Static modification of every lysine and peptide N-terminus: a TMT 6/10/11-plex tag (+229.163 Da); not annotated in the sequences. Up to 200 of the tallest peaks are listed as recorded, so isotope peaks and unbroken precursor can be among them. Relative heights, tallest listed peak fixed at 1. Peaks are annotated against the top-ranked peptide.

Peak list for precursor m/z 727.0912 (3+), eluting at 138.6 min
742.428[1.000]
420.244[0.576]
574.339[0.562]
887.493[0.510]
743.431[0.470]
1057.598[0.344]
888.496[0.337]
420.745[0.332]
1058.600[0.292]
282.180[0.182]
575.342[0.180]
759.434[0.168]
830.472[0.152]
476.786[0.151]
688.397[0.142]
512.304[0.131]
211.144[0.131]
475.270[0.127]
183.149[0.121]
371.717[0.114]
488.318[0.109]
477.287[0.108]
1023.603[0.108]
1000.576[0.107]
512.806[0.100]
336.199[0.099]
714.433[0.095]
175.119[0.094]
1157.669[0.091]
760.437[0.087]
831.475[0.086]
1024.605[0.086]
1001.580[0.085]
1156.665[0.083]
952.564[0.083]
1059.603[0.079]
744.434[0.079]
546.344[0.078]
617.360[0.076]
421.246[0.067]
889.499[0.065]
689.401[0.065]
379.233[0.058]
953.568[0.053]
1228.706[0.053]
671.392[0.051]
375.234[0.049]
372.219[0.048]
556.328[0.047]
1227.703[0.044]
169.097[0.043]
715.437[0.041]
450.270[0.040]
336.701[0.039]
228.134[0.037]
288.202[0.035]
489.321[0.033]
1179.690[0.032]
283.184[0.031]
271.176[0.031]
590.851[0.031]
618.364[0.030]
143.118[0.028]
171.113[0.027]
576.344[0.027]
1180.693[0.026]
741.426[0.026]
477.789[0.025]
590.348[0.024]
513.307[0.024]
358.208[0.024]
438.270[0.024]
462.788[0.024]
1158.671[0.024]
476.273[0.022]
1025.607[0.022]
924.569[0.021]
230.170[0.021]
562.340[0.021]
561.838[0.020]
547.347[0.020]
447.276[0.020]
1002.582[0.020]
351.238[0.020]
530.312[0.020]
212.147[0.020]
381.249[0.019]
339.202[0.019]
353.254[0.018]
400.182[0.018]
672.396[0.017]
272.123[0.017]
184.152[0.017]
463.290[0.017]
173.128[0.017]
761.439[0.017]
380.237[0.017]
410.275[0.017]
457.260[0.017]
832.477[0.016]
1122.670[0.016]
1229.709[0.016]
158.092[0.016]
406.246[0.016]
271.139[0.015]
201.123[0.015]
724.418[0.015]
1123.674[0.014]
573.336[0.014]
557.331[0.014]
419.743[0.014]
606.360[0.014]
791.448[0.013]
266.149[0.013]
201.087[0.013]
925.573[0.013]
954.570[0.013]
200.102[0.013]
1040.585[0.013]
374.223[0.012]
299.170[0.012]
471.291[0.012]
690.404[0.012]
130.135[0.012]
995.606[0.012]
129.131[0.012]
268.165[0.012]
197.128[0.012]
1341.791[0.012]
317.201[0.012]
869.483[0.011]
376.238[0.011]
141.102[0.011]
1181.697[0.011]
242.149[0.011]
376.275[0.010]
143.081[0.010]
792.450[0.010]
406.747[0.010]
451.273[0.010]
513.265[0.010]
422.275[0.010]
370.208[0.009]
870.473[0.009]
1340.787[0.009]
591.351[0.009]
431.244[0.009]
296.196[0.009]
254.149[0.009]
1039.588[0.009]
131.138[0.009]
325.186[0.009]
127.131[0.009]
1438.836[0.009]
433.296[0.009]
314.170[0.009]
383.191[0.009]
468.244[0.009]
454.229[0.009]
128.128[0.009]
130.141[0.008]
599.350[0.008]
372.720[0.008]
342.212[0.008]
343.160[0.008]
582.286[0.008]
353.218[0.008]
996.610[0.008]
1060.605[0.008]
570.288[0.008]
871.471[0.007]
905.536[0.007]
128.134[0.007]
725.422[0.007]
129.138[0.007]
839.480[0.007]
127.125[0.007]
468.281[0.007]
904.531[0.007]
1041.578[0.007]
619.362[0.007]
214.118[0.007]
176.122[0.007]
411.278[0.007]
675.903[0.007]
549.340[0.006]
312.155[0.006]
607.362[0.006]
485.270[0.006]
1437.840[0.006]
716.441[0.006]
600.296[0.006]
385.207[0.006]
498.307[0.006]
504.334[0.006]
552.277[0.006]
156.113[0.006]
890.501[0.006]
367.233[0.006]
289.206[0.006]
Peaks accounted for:
127.125	reporter
127.131	reporter
128.128	reporter
128.134	reporter
129.131	reporter
129.138	reporter
130.135	reporter
130.141	reporter
131.138	reporter
141.102	PA-CO internal
143.081	AA internal
143.118	AV-CO internal
158.092	y1-NH3
169.097	PA internal
171.113	AV internal
173.128	TV-CO internal
175.119	y1
176.122	y1 isotope
183.149	PL-CO internal
184.152	PL-CO internal isotope
197.128	VP internal
200.102	GAA internal
201.087	AE internal
201.123	TV internal
211.144	PL internal
212.147	PL internal isotope
214.118	AAA internal
228.134	AVG internal
230.170	whole tag
242.149	LGA internal
266.149	PAP internal
268.165	VPA internal
271.139	GAAA internal
271.176	y2-NH3
272.123	AAE internal
282.180	APL internal
283.184	APL internal isotope
288.202	y2
289.206	y2 isotope
299.170	GLGA internal
314.170	AEL internal
317.201	b1
343.160	AAAE internal
353.218	APLA internal
358.208	y3-NH3
374.223	b2
375.234	y3
376.238	y3 isotope
379.233	PAPL internal
380.237	PAPL internal isotope
381.249	PLAV internal
385.207	AAEL internal
438.270	PLAVG internal
447.276	a3
450.270	PAPLA internal
451.273	PAPLA internal isotope
457.260	b3-H2O
471.291	y4-NH3
475.270	b3
476.273	b3 isotope
488.318	y4
489.321	y4 isotope
546.344	a4
547.347	a4 isotope
549.340	PAPLAV internal
556.328	b4-H2O
557.331	b4-H2O isotope
574.339	b4
575.342	b4 isotope
576.344	b4 2nd isotope
599.350	y5-H2O
617.360	y5
618.364	y5 isotope
619.362	y5 2nd isotope
671.392	b5
672.396	b5 isotope
688.397	y6
689.401	y6 isotope
690.404	y6 2nd isotope
714.433	a6
715.437	a6 isotope
716.441	a6 2nd isotope
724.418	b6-H2O
725.422	b6-H2O isotope
741.426	y7-H2O
742.428	b6
743.431	b6 isotope
744.434	b6 2nd isotope
759.434	y7
760.437	y7 isotope
761.439	y7 2nd isotope
830.472	y8
831.475	y8 isotope
832.477	y8 2nd isotope
839.480	b7
869.483	y9-H2O
870.473	y9-NH3
871.471	y9-NH3 isotope
887.493	y9
888.496	y9 isotope
889.499	y9 2nd isotope
890.501	y9 3rd isotope
924.569	a8
925.573	a8 isotope
952.564	b8
953.568	b8 isotope
954.570	b8 2nd isotope
995.606	a9
996.610	a9 isotope
1000.576	y10
1001.580	y10 isotope
1002.582	y10 2nd isotope
1023.603	b9
1024.605	b9 isotope
1025.607	b9 2nd isotope
1039.588	y11-H2O
1057.598	y11
1058.600	y11 isotope
1059.603	y11 2nd isotope
1060.605	y11 3rd isotope
1122.670	b10
1123.674	b10 isotope
1156.665	y12
1157.669	y12 isotope
1158.671	y12 2nd isotope
1179.690	b11
1180.693	b11 isotope
1181.697	b11 2nd isotope
1227.703	y13
1228.706	y13 isotope
1229.709	y13 2nd isotope
1340.787	y14
1341.791	y14 isotope
1437.840	y15
1438.836	y15 isotope
Call: SGTVPAPLAVGLGAAAELSLR (0.99)
Modified residues: only the fixed ones; Elemental formula: C94[13C]4H168N25[15N]O29; Theoretical neutral mass: 2178.2575 Da; Precursor mass error: -2.6 ppm; Matched intensity: 77%; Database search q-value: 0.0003

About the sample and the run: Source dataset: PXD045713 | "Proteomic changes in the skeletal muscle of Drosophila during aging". This sample is of Drosophila melanogaster origin. Conditions of this sample: run type: fraction series; strain: w1118; material: thorax (skeletal muscle), male; mixed conditions: age 1 week and 8 weeks; fraction: 3. The protein sample was treated with trypsin for digestion. Setup: Orbitrap Fusion, HCD.